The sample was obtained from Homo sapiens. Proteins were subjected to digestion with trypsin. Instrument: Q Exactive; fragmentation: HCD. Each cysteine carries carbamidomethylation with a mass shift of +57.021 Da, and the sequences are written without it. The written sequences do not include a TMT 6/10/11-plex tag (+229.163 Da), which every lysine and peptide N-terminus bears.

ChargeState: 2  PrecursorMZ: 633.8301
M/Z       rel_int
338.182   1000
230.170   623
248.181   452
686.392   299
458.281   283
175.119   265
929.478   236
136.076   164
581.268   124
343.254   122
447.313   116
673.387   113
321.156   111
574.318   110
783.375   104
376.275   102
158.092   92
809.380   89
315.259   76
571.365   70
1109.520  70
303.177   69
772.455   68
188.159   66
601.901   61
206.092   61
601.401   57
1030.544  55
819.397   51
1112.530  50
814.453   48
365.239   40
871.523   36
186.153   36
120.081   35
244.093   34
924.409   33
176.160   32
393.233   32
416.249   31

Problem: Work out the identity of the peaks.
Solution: 175.119 [y1 +R] | 338.182 [y2 +Y] | 581.268 [y4 +QD] | 809.380 [y6 +LD] | 924.409 [y7 +D] | 343.254 [b1 +L] | 458.281 [b2 +D] | 571.365 [b3 +L] | 686.392 [b4 +D] | 814.453 [b5 +Q] | 929.478 [b6 +D] | 158.092 [y1-17] | 321.156 [y2-17] | 315.259 [a1] | 244.093 [internal DQ] | 136.076 [immonium Y] | 230.170 [tag ion]

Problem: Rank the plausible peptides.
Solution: LDLDQDYR [very strong, 99%]

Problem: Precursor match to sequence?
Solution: The calculated m/z equals 633.8300; accordingly, the error equals +0.1 ppm.

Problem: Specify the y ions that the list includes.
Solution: y1, y2, y4, y6 and y7.

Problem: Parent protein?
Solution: DNA dC->dU-editing enzyme APOBEC-3G (APOBEC3G, Q9HC16), residues 271 to 278.